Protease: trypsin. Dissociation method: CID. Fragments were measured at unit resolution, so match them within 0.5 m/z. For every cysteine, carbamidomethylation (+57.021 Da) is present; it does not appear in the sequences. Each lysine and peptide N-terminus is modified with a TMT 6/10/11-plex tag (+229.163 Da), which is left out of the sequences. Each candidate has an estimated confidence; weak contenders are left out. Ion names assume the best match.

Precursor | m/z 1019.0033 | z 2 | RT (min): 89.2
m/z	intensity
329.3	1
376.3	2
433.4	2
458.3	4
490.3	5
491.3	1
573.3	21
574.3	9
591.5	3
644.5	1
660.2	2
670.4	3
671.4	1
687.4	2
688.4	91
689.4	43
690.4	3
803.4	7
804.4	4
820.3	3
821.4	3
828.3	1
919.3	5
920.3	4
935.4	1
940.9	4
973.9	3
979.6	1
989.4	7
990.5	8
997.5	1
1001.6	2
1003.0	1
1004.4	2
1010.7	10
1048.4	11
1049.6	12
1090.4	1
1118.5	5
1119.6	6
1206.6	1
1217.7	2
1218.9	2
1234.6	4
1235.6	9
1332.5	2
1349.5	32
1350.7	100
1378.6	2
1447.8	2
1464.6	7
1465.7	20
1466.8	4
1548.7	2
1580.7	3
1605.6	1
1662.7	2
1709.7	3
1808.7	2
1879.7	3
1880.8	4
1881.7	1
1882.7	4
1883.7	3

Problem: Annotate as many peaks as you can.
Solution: 376.3 = y1 +K, 433.4 = y2 +G, 490.3 = y3 +G, 591.5 = y4 +T, 688.4 = y5 +P, 803.4 = y6 +D, 989.4 = y7 +W, 1118.5 = y8 +E, 1217.7 = y9 +V, 1464.6 = y11 +SC, 458.3 = b2 +VE, 573.3 = b3 +D, 660.2 = b4 +S, 820.3 = b5 +C, 919.3 = b6 +V, 1048.4 = b7 +E, 1234.6 = b8 +W, 1349.5 = b9 +D, 670.4 = y5-H2O, 1332.5 = b9-NH3, 1010.7 = parent-NH3^2, 491.3 = y3 isotope, 689.4 = y5 isotope, 804.4 = y6 isotope, 1218.9 = y9 isotope

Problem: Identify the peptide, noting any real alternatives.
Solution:
#1 VEDSCVEWDPTGGK, 99%

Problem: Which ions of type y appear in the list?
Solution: y1, y2, y3, y4, y5, y6, y7, y8, y9 and y11.

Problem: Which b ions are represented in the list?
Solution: b2, b3, b4, b5, b6, b7, b8 and b9.